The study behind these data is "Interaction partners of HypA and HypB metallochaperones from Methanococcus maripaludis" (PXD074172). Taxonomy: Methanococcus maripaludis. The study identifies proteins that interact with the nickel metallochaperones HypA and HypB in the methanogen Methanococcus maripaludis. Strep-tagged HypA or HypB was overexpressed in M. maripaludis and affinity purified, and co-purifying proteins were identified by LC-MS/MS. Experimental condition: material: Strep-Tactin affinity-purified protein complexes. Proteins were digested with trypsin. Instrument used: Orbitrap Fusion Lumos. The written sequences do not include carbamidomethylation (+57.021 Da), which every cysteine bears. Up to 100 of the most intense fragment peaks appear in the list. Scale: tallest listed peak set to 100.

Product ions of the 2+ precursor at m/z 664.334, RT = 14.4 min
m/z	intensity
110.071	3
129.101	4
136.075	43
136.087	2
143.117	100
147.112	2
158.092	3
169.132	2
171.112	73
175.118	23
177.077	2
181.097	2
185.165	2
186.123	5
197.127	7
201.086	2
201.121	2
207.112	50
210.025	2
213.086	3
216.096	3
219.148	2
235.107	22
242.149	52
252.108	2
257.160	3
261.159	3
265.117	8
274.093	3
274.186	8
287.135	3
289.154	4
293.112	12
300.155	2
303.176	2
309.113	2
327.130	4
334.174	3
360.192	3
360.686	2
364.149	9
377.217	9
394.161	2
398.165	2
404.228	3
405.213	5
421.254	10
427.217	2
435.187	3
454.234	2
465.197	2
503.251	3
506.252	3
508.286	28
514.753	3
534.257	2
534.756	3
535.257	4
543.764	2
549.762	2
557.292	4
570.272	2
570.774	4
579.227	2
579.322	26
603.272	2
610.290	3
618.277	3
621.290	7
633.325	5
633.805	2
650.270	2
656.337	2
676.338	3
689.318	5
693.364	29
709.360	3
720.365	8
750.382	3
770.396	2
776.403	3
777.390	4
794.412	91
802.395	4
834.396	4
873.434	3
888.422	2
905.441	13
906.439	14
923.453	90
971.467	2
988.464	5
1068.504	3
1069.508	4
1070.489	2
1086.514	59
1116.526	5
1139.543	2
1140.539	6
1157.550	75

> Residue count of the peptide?
Residues: 12.

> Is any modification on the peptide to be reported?
No, none.

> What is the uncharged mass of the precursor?
1326.653 Da. Working: subtract the proton mass 1.00728 from the m/z, then multiply by 2.

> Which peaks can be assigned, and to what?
[(143.117, "a2"), (794.412, "y7"), (923.453, "y8"), (1157.550, "y10"), (171.112, "b2"), (1086.514, "y9"), (242.149, "b3"), (207.112, "int. AY-CO"), (136.075, "imm. Y"), (693.364, "y6"), (508.286, "y4"), (579.322, "y5"), (175.118, "y1"), (235.107, "int. AY"), (906.439, "y8-H2O+i"), (905.441, "y8-H2O"), (293.112, "int. YE"), (421.254, "y3"), (377.217, "a4"), (364.149, "int. AYE"), (265.117, "int. YE-CO"), (274.186, "y2"), (405.213, "b4"), (1069.508, "y9-H2O+i"), (535.257, "y9-H2O²⁺+i"), (777.390, "y7-NH3"), (257.160, "y2-NH3"), (534.756, "y9-H2O²⁺"), (1068.504, "y9-H2O"), (404.228, "y3-NH3"), (776.403, "y7-H2O"), (676.338, "y6-NH3"), (158.092, "y1-NH3"), (287.135, "int. TNA"), (216.096, "int. TN"), (334.174, "int. VAY"), (1139.543, "y10-H2O"), (394.161, "int. YET"), (534.257, "b5"), (465.197, "int. AYET"), (543.764, "y9²⁺"), (570.272, "y10-H2O²⁺")]

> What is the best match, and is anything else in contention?
AVAYETNASFVR
Reliability: 99%
Competing matches: none in contention

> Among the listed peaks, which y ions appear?
y1, y2, y3, y4, y5, y6, y7, y8, y9 and y10.